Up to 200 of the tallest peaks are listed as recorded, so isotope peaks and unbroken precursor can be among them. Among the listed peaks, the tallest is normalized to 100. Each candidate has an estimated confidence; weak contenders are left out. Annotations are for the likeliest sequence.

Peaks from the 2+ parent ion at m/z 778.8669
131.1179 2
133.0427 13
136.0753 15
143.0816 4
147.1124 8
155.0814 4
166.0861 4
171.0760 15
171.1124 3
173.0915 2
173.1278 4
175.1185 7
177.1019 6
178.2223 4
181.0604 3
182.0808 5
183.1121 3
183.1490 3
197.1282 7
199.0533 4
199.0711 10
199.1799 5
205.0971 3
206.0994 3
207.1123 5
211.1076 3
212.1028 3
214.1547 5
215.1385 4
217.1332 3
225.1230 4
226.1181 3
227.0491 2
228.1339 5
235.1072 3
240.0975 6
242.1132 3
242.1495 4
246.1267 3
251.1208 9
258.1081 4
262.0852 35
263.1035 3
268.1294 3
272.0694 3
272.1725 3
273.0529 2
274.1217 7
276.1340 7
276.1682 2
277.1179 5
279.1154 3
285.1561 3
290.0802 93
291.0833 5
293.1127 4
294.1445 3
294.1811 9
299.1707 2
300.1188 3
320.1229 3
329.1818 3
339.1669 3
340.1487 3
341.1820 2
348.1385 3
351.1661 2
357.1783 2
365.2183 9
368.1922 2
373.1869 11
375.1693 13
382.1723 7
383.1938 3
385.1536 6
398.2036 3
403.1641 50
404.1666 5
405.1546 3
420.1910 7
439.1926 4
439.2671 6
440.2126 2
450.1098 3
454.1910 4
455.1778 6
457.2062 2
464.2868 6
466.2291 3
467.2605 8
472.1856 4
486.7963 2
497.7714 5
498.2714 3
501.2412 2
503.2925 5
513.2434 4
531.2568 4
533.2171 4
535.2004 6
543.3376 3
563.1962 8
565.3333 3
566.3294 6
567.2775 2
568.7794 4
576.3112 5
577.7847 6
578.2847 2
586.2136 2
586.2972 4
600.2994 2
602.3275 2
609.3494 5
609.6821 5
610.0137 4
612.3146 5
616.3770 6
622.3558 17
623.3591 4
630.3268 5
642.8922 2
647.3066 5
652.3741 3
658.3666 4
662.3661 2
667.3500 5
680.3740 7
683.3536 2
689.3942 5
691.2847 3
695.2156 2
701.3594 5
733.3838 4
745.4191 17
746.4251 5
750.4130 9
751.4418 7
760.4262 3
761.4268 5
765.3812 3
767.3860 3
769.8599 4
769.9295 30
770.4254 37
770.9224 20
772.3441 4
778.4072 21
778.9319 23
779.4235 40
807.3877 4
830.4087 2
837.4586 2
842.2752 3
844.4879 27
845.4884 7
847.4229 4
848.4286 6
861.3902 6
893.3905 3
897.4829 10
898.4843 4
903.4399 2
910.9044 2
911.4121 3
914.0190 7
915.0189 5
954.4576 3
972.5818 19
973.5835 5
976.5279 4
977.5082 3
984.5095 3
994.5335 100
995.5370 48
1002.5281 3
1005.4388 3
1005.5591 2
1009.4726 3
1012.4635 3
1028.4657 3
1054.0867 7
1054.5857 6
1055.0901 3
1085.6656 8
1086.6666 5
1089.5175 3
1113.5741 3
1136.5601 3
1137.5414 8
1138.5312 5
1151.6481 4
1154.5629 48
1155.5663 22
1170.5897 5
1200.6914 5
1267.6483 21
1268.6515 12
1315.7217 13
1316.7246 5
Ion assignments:
- y(1)+ +K, 147.1124
- y(2)+ +F, 294.1811
- y(3)+ +A, 365.2183
- y(4)+ +V, 464.2868
- y(5)+ +T, 565.3333
- y(6)+ +G, 622.3558
- y(7)+ +Q, 750.4130
- y(8)+ +F, 897.4829
- y(9)+ +P, 994.5335
- y(9)++, 497.7714
- y(10)+ +C(+57.02), 1154.5629
- y(10)++, 577.7847
- y(11)+ +I, 1267.6483
- b(2)+ +C(+57.02)E, 290.0802
- b(3)+ +I, 403.1641
- b(4)+ +C(+57.02), 563.1962
- y(2)-H2O+, 276.1682
- y(7)-NH3+, 733.3838
- y(9)-H2O+, 976.5279
- y(9)-NH3+, 977.5082
- y(10)-H2O+, 1136.5601
- y(10)-NH3+, 1137.5414
- y(10)-H2O++, 568.7794
- b(2)-H2O+, 272.0694
- b(3)-H2O+, 385.1536
- a(1)+, 133.0427
- a(2)+, 262.0852
- a(3)+, 375.1693
- a(4)+, 535.2004
- prec-H2O++, 769.8599
- internal VA, 171.1124
- internal IC(+57.02)-CO, 246.1267
- internal IC(+57.02), 274.1217
- internal FQ, 276.1340
- internal GTVA, 329.1818
- internal PFQ, 373.1869
- internal PFQGT, 531.2568
- internal C(+57.02)PFQ, 533.2171
- internal PFQGTV, 630.3268
- b(2)+ M+1, 291.0833
- b(3)+ M+1, 404.1666
- y(9)++ M+1, 498.2714
- y(10)++ M+1, 578.2847
- y(6)+ M+1, 623.3591
- y(8)+ M+1, 898.4843
- y(9)+ M+1, 995.5370
- y(10)+ M+1, 1155.5663
- y(11)+ M+1, 1268.6515
Potential peptides: {"C(+57.02)EIC(+57.02)PFQGTVAFK": "secure, 99%"}
Modifications: carbamidomethylation on C1 and carbamidomethylation on C4
Molecular formula: C69H105N17O20S2
Calculated monoisotopic mass: 1555.7163 Da
Intensity explained: 44%
Cleavages seen: 11 of 12
From protein: Fibrillin-1 (FBN1, P35555)
Taxon: Homo sapiens
Specificity: one end was not made by the enzyme

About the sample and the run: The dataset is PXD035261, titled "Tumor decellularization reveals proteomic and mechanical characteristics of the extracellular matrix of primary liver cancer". Source organism: Homo sapiens. The study characterizes the extracellular matrix of primary liver cancers (hepatocellular carcinoma and cholangiocarcinoma) by decellularizing tumor and adjacent liver tissue and profiling the matrix proteome, alongside mechanical testing. Tumor and adjacent non-tumor matrix scaffolds from patients were analyzed by label-free proteomics, some with repeat injections. Cleavage enzyme: trypsin. Spectra were recorded on Orbitrap Fusion Lumos using HCD fragmentation.